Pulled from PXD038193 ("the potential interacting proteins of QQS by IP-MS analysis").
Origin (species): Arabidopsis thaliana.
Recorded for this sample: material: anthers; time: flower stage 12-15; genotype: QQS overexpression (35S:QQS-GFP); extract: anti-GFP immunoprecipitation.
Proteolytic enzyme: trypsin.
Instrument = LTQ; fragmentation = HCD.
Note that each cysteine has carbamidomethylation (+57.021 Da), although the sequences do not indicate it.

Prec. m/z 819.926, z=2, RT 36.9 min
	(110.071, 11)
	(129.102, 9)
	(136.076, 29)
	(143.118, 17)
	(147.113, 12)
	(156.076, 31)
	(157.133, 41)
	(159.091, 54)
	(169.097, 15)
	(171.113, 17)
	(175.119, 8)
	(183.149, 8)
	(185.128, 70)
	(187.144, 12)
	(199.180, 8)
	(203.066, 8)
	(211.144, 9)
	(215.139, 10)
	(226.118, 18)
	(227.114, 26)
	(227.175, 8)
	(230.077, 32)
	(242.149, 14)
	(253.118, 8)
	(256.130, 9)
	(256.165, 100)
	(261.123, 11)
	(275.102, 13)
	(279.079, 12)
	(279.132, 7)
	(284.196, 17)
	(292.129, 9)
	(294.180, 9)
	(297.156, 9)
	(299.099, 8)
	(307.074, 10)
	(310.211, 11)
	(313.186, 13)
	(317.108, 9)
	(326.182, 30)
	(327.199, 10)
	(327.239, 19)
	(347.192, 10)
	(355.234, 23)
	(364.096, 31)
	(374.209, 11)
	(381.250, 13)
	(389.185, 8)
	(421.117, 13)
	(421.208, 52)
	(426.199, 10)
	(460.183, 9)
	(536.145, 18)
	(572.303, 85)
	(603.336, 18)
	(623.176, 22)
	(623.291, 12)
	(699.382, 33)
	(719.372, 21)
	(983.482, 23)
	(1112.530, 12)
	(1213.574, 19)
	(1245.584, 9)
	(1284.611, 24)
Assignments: 147.113 is y1, 347.192 is y3, 572.303 is y5, 719.372 is y6, 983.482 is y8, 1112.530 is y9, 1213.574 is y10, 1284.611 is y11, 185.128 is b2, 256.165 is b3, 355.234 is b4, 129.102 is y1-H2O, 157.133 is a2, 327.239 is a4, 242.149 is internal-AVA, 284.196 is internal-IAV, 297.156 is internal-PQA, 426.199 is internal-PQAE, 136.076 is imm Y
ID: AIAVATEYTFPQAEK (almost certain, 99%)
Elemental formula: C75H115N17O24
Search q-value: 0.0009
Precursor neutral mass: 1637.837 Da
Stretches of unproven order: A1-I2, Y8-T9, P11-Q12, A13-E14